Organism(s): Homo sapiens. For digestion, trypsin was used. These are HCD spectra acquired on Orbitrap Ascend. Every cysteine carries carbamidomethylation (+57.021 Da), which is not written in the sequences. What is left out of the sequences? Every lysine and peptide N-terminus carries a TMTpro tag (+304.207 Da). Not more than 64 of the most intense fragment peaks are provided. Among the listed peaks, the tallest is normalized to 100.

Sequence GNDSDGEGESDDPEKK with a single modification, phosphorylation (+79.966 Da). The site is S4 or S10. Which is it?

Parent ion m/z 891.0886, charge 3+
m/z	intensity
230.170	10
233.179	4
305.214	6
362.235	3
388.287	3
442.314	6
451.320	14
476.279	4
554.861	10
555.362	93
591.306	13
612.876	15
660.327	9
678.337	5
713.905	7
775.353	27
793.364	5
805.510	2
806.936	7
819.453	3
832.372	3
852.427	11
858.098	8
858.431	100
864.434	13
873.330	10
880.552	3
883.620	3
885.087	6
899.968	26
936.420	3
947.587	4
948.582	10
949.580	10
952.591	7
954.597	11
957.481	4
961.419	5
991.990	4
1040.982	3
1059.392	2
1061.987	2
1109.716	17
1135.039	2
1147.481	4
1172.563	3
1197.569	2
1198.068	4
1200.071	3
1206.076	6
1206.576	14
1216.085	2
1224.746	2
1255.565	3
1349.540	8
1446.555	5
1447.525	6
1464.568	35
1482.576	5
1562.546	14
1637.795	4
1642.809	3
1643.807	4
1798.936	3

The modification resides on S4; written in full, GNDS(ph)DGEGESDDPEKK. Modification at S4 explains y7^2 at 713.905, b5 at 873.330 and y11^2 at 899.968; modification at S10 does not.

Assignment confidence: very high
Fragment ions: intact tag 305.214; b1 362.235; y2^2 442.314; y1 451.320; b2 476.279; y4^2 555.362; b3 591.306; y5^2 612.876; b4-H3PO4 660.327; y7^2 713.905; b5-H3PO4 775.353; y9^2 806.936; b6-H3PO4 832.372; precursor-H3PO4^3 858.431; b5 873.330; y2 883.620; precursor-H2O^3 885.087; y11^2 899.968; y12^2 957.481; b7-H3PO4 961.419; y13-H3PO4^2 991.990; y13^2 1040.982; b7 1059.392; b15-H3PO4^2 1061.987; y4 1109.716; b9-H3PO4 1147.481; y5 1224.746; b11-H3PO4 1349.540; b11 1447.525; b12-H3PO4 1464.568; b12 1562.546; y11 1798.936